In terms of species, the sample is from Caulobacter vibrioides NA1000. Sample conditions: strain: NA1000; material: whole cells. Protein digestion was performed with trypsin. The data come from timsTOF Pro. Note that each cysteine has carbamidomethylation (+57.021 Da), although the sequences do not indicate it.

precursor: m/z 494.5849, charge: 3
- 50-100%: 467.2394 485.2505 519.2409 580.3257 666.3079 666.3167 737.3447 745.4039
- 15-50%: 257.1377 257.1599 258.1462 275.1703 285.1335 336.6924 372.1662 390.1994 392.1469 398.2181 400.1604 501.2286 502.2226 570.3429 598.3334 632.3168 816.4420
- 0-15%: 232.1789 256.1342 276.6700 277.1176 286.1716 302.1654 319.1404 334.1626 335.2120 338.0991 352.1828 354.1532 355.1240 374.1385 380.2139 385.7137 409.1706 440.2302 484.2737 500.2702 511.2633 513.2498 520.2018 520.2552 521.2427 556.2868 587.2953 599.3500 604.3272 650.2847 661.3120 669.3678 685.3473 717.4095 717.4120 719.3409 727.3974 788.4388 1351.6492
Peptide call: LFHSLFAFEDQK (high, 99%)
Formula: C71H100N16O19 | Precursor error: -1.5 ppm | Explained intensity: 67% | Bonds covered: 8 of 11 | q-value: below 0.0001 | Source protein: enoyl-CoA hydratase (CCNA_00006, A0A0H3C490) | Protein positions: 234-245 | Taxon: Caulobacter vibrioides | Order taken from the database: L1-H3, Q11-K12
Annotated peaks: 737.34: y6, 519.24: y4, 485.25: b4, 666.31: y5, 467.24: b4-H2O, 745.40: b6, 580.33: b5-H2O, 598.33: b5, 398.22: b3, 258.15: y2-NH3, 501.23: y4-H2O, 816.44: b7, 390.20: y3, 392.15: internal FED, 570.34: a5, 257.16: y2-H2O, 285.13: internal FH, 275.17: y2, 372.17: internal FHS, 257.14: internal FH-CO, 277.12: internal FE, 520.20: internal FEDQ, 717.41: a6, 727.40: b6-H2O, 354.15: internal FHS-H2O, 719.34: y6-H2O